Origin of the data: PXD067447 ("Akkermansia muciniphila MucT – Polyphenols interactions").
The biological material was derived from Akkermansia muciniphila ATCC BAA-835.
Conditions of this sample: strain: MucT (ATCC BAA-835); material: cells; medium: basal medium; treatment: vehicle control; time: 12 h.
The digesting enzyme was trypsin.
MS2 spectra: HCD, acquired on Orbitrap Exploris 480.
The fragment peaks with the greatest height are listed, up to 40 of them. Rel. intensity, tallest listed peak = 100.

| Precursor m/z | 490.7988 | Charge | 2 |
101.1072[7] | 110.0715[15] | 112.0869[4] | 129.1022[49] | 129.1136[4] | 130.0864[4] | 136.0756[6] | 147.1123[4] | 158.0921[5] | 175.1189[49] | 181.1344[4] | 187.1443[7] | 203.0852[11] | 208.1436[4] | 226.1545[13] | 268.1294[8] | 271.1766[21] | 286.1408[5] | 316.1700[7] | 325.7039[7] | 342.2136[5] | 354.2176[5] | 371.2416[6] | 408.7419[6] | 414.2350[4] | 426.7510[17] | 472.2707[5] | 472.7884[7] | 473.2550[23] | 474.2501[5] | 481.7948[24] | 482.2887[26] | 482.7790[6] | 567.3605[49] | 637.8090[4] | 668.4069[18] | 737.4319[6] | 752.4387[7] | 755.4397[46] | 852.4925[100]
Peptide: KPSTPVPVR
Probability correct: 99%
Mods: none | Formula: C44H77N13O12 | Monoisotopic mass: 979.5815 Da | Precursor error: +1.6 ppm | Species: Akkermansia muciniphila | Measured neutral mass: 979.583 Da | Residues whose order the peaks leave open: P5-V6, P7-V8
Ions assigned: 101.1072 is a1 | 112.0869 is imm. R-NH3 | 129.1136 is imm. R | 158.0921 is y1-NH3 | 175.1189 is y1 | 208.1436 is b2-H2O | 226.1545 is b2 | 268.1294 is internal PST-H2O | 286.1408 is internal PST | 325.7039 is y6-H2O++ | 371.2416 is y3 | 414.2350 is b4 | 426.7510 is y8++ | 481.7948 is precursor-H2O++ | 482.2887 is precursor-NH3++ | 567.3605 is y5 | 668.4069 is y6 | 737.4319 is y7-H2O | 755.4397 is y7 | 852.4925 is y8